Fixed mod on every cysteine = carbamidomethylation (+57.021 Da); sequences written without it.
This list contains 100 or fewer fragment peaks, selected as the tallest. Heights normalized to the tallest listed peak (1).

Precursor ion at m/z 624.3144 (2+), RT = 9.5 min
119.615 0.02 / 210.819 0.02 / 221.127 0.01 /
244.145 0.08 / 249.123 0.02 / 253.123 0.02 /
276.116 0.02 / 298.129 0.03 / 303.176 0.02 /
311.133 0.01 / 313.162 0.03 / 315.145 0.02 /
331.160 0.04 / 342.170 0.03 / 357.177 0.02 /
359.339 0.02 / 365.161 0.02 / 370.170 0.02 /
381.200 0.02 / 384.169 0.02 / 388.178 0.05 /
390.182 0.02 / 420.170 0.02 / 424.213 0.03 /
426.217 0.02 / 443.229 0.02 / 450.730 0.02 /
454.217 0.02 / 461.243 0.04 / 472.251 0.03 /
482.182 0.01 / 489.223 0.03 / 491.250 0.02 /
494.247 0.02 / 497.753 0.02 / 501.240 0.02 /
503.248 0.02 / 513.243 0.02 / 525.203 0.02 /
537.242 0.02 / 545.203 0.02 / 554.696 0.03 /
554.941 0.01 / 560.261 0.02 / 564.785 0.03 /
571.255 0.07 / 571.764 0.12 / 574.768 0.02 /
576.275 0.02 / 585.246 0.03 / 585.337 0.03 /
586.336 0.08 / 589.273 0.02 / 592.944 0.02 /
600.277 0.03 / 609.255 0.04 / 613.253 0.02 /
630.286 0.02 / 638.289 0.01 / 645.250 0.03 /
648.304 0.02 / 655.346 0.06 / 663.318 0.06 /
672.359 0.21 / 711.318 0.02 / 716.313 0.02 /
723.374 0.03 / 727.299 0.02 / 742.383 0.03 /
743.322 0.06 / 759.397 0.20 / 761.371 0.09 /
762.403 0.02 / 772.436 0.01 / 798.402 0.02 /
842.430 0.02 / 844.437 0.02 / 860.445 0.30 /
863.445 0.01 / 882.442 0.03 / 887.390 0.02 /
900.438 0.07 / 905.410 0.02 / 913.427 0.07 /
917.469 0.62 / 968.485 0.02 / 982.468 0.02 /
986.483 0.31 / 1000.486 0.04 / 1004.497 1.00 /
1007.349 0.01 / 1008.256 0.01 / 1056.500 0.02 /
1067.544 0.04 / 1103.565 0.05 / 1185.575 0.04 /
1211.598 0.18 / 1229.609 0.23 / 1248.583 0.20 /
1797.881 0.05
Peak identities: 472.251 = y4, 585.337 = y5 +I, 672.359 = y6 +S, 759.397 = y7 +S, 860.445 = y8 +T, 917.469 = y9 +G, 1004.497 = y10 +S, 1103.565 = y11 +V, 331.160 = b4, 388.178 = b5 +G, 489.223 = b6 +T, 655.346 = y6-NH3, 742.383 = y7-NH3, 842.430 = y8-H2O, 900.438 = y9-NH3, 450.730 = y9-NH3 2+, 986.483 = y10-H2O, 494.247 = y10-NH3 2+, 370.170 = b5-H2O, 276.116 = TSS internal
Peptide: SGVSGTSSINNPK
Match probability: 0.99
PTMs: none; Elemental formula: C50H86N16O21; Monoisotopic mass: 1246.6153 Da; Precursor mass error: -0.9 ppm; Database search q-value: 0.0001; Protein: Uncharacterized protein (PDIGIT_LOCUS15512, A0A9W4XZE3); Observed mass: 1246.614 Da; Stretches of unproven order: S1-G2, N10-K13

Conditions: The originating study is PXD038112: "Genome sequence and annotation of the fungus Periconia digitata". Species of origin: Periconia digitata. Experimental condition: strain: Y3 (CNCM I-4278); material: mycelium. Proteins were cut into peptides with trypsin. The mass spectrometer was timsTOF Pro.